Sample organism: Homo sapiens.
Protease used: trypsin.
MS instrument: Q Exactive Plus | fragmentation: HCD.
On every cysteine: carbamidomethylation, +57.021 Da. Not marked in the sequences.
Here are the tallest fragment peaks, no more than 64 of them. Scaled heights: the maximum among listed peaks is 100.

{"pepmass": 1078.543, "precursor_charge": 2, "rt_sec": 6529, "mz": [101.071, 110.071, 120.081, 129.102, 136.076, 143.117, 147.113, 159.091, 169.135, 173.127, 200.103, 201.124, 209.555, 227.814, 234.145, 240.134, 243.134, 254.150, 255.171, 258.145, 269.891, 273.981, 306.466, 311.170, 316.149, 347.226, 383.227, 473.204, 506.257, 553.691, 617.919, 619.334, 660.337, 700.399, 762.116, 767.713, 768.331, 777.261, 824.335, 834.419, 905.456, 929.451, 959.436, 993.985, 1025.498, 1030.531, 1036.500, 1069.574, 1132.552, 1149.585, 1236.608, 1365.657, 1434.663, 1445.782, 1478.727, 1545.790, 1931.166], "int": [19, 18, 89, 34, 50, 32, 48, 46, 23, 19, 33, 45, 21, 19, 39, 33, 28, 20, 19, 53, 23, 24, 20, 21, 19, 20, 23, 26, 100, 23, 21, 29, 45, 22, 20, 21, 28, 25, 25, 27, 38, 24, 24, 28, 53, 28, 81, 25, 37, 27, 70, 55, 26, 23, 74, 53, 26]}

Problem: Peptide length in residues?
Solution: Its length is 21 residues.

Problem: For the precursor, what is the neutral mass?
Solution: Result 2155.071 Da; calc: (m/z − 1.00728) × 2.

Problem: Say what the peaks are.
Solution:
y1 +K 147.113
y5 506.257
y6 +I 619.334
y8 +NT 834.419
y9 +A 905.456
y10 +M 1036.500
y11 +L 1149.585
y12 +S 1236.608
y13 +E 1365.657
y14 +L 1478.727
b3 +GIS 258.145
y1-H2O 129.102
y2-NH3 201.124
y11-NH3 1132.552
b3-H2O 240.134
b7-H2O 660.337
a2 143.117
internal LE 243.134
imm. Y 136.076

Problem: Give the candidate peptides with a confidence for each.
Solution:
#1 GISLGSYLESLMANTISSNAK: 0.90

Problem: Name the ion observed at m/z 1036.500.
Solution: m/z 1036.500 is labelled y10, which refers to the last 10 residues (MANTISSNAK), charge 1+.

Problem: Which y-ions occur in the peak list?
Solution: y1, y5, y6, y8, y9, y10, y11, y12, y13 and y14.

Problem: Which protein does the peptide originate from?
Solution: PRELI domain containing protein 3A (PRELID3A, Q96N28), residues 134 to 154.